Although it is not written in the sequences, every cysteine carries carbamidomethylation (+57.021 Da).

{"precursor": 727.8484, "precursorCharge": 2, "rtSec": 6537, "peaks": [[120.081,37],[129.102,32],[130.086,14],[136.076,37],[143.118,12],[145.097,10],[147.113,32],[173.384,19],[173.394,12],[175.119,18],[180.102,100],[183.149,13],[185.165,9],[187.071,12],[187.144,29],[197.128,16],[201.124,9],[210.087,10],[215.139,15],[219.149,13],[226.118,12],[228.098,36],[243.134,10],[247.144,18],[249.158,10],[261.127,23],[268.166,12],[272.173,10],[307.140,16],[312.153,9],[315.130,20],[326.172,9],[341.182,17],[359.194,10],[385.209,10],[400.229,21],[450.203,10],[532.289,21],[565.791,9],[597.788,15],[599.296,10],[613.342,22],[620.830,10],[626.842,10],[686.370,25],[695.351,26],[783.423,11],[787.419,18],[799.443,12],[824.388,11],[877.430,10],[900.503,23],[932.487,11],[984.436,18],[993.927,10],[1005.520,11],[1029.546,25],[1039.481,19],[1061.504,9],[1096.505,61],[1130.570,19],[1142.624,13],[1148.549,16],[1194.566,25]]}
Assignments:
m/z 175.119: y1 +R
m/z 272.173: y2 +P
m/z 532.289: y4 +PY
m/z 695.351: y5 +Y
m/z 824.388: y6 +E
m/z 1039.481: y9 +GSA
m/z 1096.505: y10 +G
m/z 359.194: b3 +[+43.0058]-TTL
m/z 877.430: y7-H2O
m/z 228.098: b2-H2O
m/z 341.182: b3-H2O
m/z 136.076: Imm-Y
Possible sequences: {"[+43.0058]-TTLGGSAEYPYPR": 0.90}
Elemental formula: C64H95N17O22
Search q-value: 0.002
Order not shown by the fragments: T1-L3, G5-A7, P10-Y11

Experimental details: Sample details: organism: human gut microbiota; material: fecal microbes (stool). The protein sample was treated with trypsin for digestion. Fragment spectra were generated by HCD and measured on Orbitrap Fusion.